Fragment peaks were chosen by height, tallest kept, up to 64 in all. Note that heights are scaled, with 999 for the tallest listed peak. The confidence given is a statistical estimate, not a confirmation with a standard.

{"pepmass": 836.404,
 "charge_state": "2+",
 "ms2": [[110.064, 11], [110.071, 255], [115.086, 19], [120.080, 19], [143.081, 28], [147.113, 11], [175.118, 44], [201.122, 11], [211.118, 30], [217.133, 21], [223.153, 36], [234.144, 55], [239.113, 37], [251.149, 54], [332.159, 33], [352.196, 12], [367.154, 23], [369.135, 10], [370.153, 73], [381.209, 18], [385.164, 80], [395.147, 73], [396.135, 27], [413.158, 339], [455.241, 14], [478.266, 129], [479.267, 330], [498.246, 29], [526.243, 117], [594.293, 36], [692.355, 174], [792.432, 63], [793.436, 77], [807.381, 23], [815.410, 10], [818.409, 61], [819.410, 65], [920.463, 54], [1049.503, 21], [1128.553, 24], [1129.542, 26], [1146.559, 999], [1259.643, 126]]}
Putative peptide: [Carbamyl]-MTHLPELDTLSSER
Estimated confidence: very likely, 85%
Lower-ranked matches: -
Bonds covered: 7 of 13
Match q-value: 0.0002
Protein: Protein transport protein Sec24B (SEC24B, O95487)
Residues: 1196-1209
Species: Homo sapiens
Observed mass: 1670.793 Da
Order not fixed by the main ion series: M1-H3, T9-E13
Marked peaks:
ion	m/z
y1	175.118
y6	692.355
y7	807.381
y8	920.463
y9	1049.503
y10	1146.559
y11	1259.643
b3	413.158
b4	526.243
y10-H2O	1128.553
y10-NH3	1129.542
b3-H2O	395.147
a3	385.164
a4	498.246
internal LS	201.122
internal TH-CO	211.118
internal HL-CO	223.153
internal TH	239.113
internal HL	251.149
internal THL	352.196
Imm-H	110.071

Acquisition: Source species: Homo sapiens. The sample: strain: peripheral blood mononuclear cells; material: whole cell lysate; extract: affinity pull-down on immobilised UNC0965 (biotinylated UNC0638). Proteins were digested with trypsin. Data were collected on Q Exactive. Peaks come from MaxQuant's processed lists, in which most multiply charged fragments are given as 1+.